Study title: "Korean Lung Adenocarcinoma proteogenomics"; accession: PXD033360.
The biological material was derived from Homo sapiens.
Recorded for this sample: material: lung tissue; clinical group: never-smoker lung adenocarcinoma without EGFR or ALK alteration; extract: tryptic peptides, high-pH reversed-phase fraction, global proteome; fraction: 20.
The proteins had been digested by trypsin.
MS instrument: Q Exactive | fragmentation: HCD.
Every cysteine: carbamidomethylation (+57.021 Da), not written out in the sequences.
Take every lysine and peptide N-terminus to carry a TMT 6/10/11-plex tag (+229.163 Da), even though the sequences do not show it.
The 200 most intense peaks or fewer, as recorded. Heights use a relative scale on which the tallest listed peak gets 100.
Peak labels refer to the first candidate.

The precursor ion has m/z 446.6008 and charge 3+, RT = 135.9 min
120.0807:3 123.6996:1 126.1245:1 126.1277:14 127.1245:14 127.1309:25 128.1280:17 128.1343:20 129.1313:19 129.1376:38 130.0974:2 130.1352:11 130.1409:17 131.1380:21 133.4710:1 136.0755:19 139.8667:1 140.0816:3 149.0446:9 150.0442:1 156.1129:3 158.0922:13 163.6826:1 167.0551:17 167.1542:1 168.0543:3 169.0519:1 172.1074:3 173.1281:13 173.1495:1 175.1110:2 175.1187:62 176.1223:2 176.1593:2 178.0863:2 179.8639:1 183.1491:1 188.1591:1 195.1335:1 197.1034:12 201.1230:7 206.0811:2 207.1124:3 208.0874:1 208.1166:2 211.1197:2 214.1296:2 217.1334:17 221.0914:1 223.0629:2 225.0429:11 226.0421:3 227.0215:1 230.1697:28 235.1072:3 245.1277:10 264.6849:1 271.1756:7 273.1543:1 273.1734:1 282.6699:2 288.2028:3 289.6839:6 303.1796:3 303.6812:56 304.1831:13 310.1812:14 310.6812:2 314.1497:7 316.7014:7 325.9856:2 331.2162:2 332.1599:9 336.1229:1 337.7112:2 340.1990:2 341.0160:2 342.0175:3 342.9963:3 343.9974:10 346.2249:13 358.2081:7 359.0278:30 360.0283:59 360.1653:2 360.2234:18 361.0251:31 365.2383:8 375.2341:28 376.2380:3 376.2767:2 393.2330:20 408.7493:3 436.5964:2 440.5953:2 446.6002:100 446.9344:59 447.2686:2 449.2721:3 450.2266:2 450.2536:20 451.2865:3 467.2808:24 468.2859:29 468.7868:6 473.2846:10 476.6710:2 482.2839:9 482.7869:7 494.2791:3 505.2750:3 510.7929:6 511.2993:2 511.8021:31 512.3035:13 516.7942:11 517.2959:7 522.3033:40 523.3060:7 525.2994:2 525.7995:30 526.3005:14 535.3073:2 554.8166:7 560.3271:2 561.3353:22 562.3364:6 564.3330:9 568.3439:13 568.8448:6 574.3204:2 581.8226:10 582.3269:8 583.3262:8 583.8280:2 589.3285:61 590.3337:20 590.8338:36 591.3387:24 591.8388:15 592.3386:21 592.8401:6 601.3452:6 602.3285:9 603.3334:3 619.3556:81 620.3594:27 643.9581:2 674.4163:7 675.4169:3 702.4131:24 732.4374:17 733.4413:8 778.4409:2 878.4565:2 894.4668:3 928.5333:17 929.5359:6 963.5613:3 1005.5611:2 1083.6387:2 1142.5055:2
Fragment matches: y1 175.1187 | y2 288.2028 | y3 375.2341 | y4 522.3033 | y5 619.3556 | y5++ 310.1812 | y6 732.4374 | y8++ 473.2846 | b1 393.2330 | b2 450.2536 | b3++ 303.6812 | b4++ 360.2234 | b5++ 408.7493 | b6 963.5613 | b6++ 482.2839 | b7++ 525.7995 | y1-NH3 158.0922 | y2-NH3 271.1756 | y3-NH3 358.2081 | y4-NH3 505.2750 | y5-H2O 601.3452 | y5-NH3 602.3285 | y8-NH3 928.5333 | b3-NH3 589.3285 | b4-NH3 702.4131 | b7-H2O++ 516.7942 | a1 365.2383 | p-H2O+++ 440.5953 | p+++ 446.6002 | internal SI-CO 173.1281 | internal SI 201.1230 | internal FS-CO 207.1124 | internal GR 214.1296 | internal PF-CO 217.1334 | internal FS 235.1072 | internal PF 245.1277 | internal PFS-H2O 314.1497 | internal PFS 332.1599 | immonium F 120.0807 | immonium Y 136.0755 | whole tag 230.1697 | reporter ion 126.1245 | reporter ion 126.1277 | reporter ion 127.1245 | reporter ion 127.1309 | reporter ion 128.1280 | reporter ion 128.1343 | reporter ion 129.1313 | reporter ion 129.1376 | reporter ion 130.1352 | reporter ion 130.1409 | reporter ion 131.1380 | y1 iso1 176.1223 | b3++ iso1 304.1831 | y5++ iso1 310.6812 | y3 iso1 376.2380 | p+++ iso1 446.9344 | p+++ iso2 447.2686 | b6++ iso1 482.7869 | b7-H2O++ iso1 517.2959 | y4 iso1 523.3060 | b7++ iso1 526.3005 | b3-NH3 iso1 590.3337 | y5-NH3 iso1 603.3334 | y5 iso1 620.3594 | y6 iso1 733.4413 | y8-NH3 iso1 929.5359
Candidate peptides:
1) YGRLPFSIR: almost certain
Mods: only the fixed ones | Theoretical neutral mass: 1336.7818 Da | Bond coverage: 8 of 8 | Order not fixed by the main ion series: none